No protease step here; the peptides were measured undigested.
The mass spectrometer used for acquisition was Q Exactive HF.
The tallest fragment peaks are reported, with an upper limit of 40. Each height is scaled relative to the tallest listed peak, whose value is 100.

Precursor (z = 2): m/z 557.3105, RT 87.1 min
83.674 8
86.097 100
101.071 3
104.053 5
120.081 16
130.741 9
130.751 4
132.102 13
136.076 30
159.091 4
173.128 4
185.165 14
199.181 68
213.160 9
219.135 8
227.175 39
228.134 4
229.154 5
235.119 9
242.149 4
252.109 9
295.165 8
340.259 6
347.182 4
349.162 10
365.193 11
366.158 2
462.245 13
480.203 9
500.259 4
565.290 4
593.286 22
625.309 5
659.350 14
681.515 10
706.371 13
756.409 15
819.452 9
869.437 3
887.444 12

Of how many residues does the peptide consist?
Its length is 9 residues.

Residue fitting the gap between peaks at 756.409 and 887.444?
The gap equals 131.035 and corresponds to methionine (M), which has a residue mass of 131.040.

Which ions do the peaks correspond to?
132.102: y1 +L
295.165: y2 +Y
659.350: y5 +HNI
756.409: y6 +P
887.444: y7 +M
227.175: b2 +II
706.371: b6
819.452: b7 +I
199.181: a2
228.134: internal NI
235.119: internal PH
252.109: internal HN
349.162: internal PHN
365.193: internal HNI
366.158: internal MPH
462.245: internal PHNI
480.203: internal MPHN
625.309: internal PHNIY
86.097: immonium L/I
104.053: immonium M
136.076: immonium Y

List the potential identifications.
IIMPHNIYL
Certainty: 99%

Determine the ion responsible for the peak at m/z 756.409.
The peak at m/z 756.409 is y6: the last 6 residues (PHNIYL), charge 1+.